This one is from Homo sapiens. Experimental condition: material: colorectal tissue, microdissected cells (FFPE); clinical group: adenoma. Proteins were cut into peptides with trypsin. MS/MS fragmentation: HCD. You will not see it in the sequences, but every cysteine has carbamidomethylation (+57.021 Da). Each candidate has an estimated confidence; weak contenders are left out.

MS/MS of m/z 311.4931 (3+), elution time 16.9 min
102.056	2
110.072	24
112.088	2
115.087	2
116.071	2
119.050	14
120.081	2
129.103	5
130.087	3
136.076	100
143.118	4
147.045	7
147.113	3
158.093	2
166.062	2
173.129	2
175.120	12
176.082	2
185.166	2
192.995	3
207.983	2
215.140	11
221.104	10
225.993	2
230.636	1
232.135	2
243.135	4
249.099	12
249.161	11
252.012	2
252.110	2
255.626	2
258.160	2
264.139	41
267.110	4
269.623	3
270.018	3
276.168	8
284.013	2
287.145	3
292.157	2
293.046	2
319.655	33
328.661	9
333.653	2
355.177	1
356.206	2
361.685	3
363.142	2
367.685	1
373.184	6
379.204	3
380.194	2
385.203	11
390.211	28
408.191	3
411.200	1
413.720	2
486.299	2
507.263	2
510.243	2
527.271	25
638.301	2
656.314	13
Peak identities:
136.08 → imm Y
264.14 → y4 2+
319.66 → y5-H2O 2+
390.21 → y3
527.27 → y4
110.07 → imm H
656.31 → y5
249.10 → int EH-H2O
175.12 → y1
385.20 → y6 2+
249.16 → a2
215.14 → int IE-CO
328.66 → y5 2+
276.17 → y2
373.18 → y3-NH3
243.14 → int IE
267.11 → int EH
112.09 → imm R-NH3
102.06 → imm E
252.11 → int HN
638.30 → y5-H2O
255.63 → y4-NH3 2+
158.09 → y1-NH3
380.19 → int IEH
510.24 → y4-NH3
258.16 → y2-H2O
Call: YIEHNTR (99%)
Modified residues: none
Elemental formula: C40H61N13O13
Precursor mass error: +6.7 ppm
Bond coverage: 6 of 6
Protein: PH-interacting protein (PHIP, Q8WWQ0)
Species: Homo sapiens
Order not shown by the fragments: none